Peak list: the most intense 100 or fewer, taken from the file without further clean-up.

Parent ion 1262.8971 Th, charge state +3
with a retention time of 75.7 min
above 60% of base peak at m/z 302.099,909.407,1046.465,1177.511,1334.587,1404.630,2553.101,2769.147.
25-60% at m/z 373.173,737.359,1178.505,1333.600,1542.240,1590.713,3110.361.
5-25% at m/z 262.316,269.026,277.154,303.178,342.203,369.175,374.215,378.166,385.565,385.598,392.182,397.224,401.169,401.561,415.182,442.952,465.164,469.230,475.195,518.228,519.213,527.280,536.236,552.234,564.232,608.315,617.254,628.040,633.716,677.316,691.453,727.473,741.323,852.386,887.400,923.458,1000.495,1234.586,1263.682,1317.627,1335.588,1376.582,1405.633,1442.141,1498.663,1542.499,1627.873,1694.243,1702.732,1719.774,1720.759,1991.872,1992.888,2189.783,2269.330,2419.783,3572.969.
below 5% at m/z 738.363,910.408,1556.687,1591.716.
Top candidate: GEDVYIDLLTDSGTNAMSADQWAGVMHGDEAYAGAR
Estimated probability: 99%
Also possible: nothing close
Calculated mass: 3785.6574 Da | Explained intensity: 68% | Bond coverage: 18 of 35 | Protein: Tryptophanase (tnaA, A0AAE6M6Z0) | Protein positions: 41-76 | Neutral mass: 3785.669 Da
Peak assignments: 277.154 int. YI; 302.099 b3; 303.178 y3; 342.203 int. IDL; 373.173 a4; 374.215 y4; 378.166 int. DVY; 392.182 int. YID; 401.169 b4; 536.236 a5; 564.232 b5; 608.315 y6; 677.316 b6; 737.359 y7; 738.363 y7 M+1; 852.386 y8; 909.407 y9; 910.408 y9 M+1; 1000.495 b9-H2O; 1046.465 y10; 1177.511 y11; 1178.505 y11 M+1; 1234.586 b11; 1333.600 y13; 1376.582 y27-NH3^2+; 1404.630 y14; 1405.633 y14 M+1; 1590.713 y15; 1591.716 y15 M+1; 1991.872 y19; 1992.888 y19 M+1; 2553.101 y25; 2769.147 y27; 3110.361 y30

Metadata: Sample details: organism: Treponema phagedenis; material: cell pellet. The protease used was trypsin. The instrument in this experiment was Q Exactive.